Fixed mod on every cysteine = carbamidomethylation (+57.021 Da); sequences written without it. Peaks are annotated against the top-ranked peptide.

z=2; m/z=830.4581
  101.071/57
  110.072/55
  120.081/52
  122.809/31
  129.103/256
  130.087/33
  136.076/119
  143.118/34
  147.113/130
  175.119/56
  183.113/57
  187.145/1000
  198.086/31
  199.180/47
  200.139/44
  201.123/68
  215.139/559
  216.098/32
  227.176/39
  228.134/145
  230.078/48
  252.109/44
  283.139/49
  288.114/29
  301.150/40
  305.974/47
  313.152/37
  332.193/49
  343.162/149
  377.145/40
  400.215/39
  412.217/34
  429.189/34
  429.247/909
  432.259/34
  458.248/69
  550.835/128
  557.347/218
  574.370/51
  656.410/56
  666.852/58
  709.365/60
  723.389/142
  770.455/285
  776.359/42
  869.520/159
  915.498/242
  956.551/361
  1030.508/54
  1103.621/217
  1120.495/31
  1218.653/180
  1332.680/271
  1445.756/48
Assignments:
187.145: a2
429.247: y4
215.139: b2
956.551: y9
770.455: y7
1332.680: y12
129.103: y1-H2O
557.347: y5
1103.621: y10
1218.653: y11
869.520: y8
343.162: int. IND
228.134: int. IN
723.389: y13^2
147.113: y1
666.852: y12^2
101.071: immonium Q
656.410: y6
120.081: immonium F
332.193: y3
283.139: int. PGQ
1445.756: y13
230.078: int. ND
199.180: int. II-CO
200.139: int. IN-CO
377.145: int. NDF
301.150: int. SVN
227.176: int. II
412.217: y4-NH3
130.087: y1-NH3
Assignment: TIINDFSVNVKPGQK
Estimated confidence: firm
Modified residues: none
Elemental formula: C74H122N20O23
Calculated mass: 1658.8992 Da
Explained intensity: 80%
Source protein: ABC-type transport system, multidrug-family ATP-binding/permease (CD630_22100, Q185Z8)
Organism: Clostridioides difficile

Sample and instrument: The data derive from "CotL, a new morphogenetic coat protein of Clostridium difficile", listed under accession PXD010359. Taxonomy: Clostridioides difficile 630. The study characterises CotL, a spore coat protein of Clostridioides difficile needed for assembly of the spore coat and exosporium. Shotgun proteomics of purified spores was used to identify spore proteins. Only one run, from strain 630 spores, is deposited here. Conditions of this sample: strain: 630; material: spores; extract: total spore proteins, urea 8 M. Protease used: trypsin. How were the spectra acquired? On Q Exactive HF, using HCD.